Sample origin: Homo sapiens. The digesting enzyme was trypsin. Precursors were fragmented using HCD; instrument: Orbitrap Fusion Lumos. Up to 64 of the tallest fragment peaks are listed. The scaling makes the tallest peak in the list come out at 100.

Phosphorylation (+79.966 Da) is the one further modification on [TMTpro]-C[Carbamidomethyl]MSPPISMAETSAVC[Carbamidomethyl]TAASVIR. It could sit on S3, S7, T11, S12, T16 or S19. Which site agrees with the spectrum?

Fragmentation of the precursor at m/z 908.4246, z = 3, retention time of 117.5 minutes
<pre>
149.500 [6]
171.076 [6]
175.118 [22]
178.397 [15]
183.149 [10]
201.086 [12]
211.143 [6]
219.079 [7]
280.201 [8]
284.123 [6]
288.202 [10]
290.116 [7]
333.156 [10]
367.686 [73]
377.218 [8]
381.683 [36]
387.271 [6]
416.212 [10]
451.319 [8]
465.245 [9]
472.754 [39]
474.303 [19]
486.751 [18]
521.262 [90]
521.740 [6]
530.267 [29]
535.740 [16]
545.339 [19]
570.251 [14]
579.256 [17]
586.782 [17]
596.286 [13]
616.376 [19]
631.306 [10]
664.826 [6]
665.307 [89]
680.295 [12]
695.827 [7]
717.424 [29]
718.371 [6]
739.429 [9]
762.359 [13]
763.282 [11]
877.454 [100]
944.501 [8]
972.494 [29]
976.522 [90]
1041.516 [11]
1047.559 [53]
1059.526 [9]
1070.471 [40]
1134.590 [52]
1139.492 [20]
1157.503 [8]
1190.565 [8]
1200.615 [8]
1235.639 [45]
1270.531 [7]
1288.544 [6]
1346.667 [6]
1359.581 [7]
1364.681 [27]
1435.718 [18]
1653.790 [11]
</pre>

Take b(3)+ at 763.282, b(6)+ at 1070.471 and y(16)+ at 1653.790: this evidence fits S3 and not S7. S3, not T11, is consistent with b(6)+ at 1070.471, y(12)+ at 1235.639 and y(13)+ at 1364.681. b(6)+ at 1070.471, y(11)+ at 1134.590 and y(12)+ at 1235.639 will fit S3 but will not fit S12. The modified site is S3, giving [TMTpro]-C[Carbamidomethyl]MS[Phospho]PPISMAETSAVC[Carbamidomethyl]TAASVIR.

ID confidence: secure
Peak identities: 175.118 (y(1)+), 183.149 (int(PI-CO)), 201.086 (int(AE)), 211.143 (int(PI)), 219.079 (int(SM)), 288.202 (y(2)+), 290.116 (int(SMA)), 387.271 (y(3)+), 465.245 (b(1)+), 474.303 (y(4)+), 545.339 (y(5)+), 596.286 (b(2)+), 616.376 (y(6)+), 665.307 (b(3)-H3PO4+), 717.424 (y(7)+), 762.359 (b(4)-H3PO4+), 763.282 (b(3)+), 877.454 (y(8)+), 972.494 (b(6)-H3PO4+), 976.522 (y(9)+), 1047.559 (y(10)+), 1059.526 (b(7)-H3PO4+), 1070.471 (b(6)+), 1134.590 (y(11)+), 1139.492 (b(7)-H2O+), 1157.503 (b(7)+), 1190.565 (b(8)-H3PO4+), 1235.639 (y(12)+), 1270.531 (b(8)-H2O+), 1288.544 (b(8)+), 1346.667 (y(13)-H2O+), 1359.581 (b(9)+), 1364.681 (y(13)+), 1435.718 (y(14)+), 1653.790 (y(16)+)